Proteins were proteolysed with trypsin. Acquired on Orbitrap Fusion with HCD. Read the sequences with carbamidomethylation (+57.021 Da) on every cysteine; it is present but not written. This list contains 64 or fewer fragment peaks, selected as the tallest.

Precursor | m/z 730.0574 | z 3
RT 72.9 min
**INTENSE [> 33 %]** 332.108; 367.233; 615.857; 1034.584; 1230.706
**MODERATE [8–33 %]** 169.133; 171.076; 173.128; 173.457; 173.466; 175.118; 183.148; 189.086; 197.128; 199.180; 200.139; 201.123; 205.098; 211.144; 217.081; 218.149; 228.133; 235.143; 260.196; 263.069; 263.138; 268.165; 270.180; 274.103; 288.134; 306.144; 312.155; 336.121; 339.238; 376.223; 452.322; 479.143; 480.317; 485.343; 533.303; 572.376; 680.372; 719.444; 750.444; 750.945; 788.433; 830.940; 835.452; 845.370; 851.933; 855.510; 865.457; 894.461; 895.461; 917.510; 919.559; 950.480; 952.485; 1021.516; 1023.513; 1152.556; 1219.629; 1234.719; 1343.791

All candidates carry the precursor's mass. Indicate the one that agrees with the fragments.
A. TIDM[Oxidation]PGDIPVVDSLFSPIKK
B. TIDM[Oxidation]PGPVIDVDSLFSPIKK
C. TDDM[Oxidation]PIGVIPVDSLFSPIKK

C fits best. The counts of b and y ions that match are 6 for A, 6 for B and 14 for C.

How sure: 98%
Explained peaks:
y4	485.343
y5 +S	572.376
y6 +F	719.444
y8 +SL	919.559
y9 +D	1034.584
y11 +PV	1230.706
y11++	615.857
y12 +I	1343.791
y14++ +GV	750.444
y16++ +PI	855.510
b2 +TD	217.081
b3 +D	332.108
b4 +M[Oxidation]	479.143
b8	845.370
a2	189.086
int(PIG)	268.165
int(IGV)	270.180
int(PVD)	312.155
int(PIK)	339.238
int(PIGV)	367.233
int(PIGVI)	480.317
y14++ M+1	750.945